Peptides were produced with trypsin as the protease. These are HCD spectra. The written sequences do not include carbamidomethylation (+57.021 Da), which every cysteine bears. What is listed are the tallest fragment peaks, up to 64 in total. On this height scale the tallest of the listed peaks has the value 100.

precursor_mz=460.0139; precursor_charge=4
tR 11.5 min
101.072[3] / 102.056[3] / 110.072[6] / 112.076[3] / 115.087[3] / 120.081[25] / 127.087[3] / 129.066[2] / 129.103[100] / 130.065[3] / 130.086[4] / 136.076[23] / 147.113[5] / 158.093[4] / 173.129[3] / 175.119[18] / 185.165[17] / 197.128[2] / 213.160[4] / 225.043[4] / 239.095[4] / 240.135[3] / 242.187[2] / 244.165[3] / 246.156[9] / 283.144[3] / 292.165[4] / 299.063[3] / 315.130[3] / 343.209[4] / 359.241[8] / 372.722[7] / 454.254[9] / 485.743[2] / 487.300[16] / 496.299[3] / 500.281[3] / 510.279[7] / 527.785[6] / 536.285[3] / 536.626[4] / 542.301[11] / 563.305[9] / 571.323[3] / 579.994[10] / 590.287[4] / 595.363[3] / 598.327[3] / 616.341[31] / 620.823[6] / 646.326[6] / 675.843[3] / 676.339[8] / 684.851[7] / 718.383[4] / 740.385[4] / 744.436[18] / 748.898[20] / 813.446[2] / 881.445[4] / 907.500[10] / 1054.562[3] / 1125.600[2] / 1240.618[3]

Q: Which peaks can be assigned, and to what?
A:
175.12,y1 +R
246.16,y2 +A
359.24,y3 +L
487.30,y4 +Q
616.34,y5 +E
744.44,y6 +K
372.72,y6(2+)
907.50,y7 +Y
454.25,y7(2+)
1054.56,y8 +F
527.79,y8(2+)
1125.60,y9 +A
563.31,y9(2+)
1240.62,y10 +D
620.82,y10(2+)
684.85,y11(2+) +Q
748.90,y12(2+) +K
542.30,y13(3+) +K
579.99,y14(3+) +L
213.16,b2 +VL
158.09,y1-NH3
598.33,y5-H2O
675.84,y11-H2O(2+)
676.34,y11-NH3(2+)
740.39,y12-NH3(2+)
185.17,a2
242.19,int LK
292.17,int YK
315.13,int QDA
500.28,int KKQD
101.07,imm(Q)
102.06,imm(E)
120.08,imm(F)
136.08,imm(Y)

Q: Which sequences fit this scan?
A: VLKKQDAFYKEQLAR [firm, 99%]

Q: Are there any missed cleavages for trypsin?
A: It contains 3, located after K3, K4 and K10.

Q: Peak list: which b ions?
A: b2.

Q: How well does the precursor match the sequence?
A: Theory gives m/z 460.0137; the error is then +0.4 ppm.

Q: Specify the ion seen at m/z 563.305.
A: You are looking at y9(2+) at m/z 563.305, which corresponds to the last 9 residues (AFYKEQLAR), charge 2+.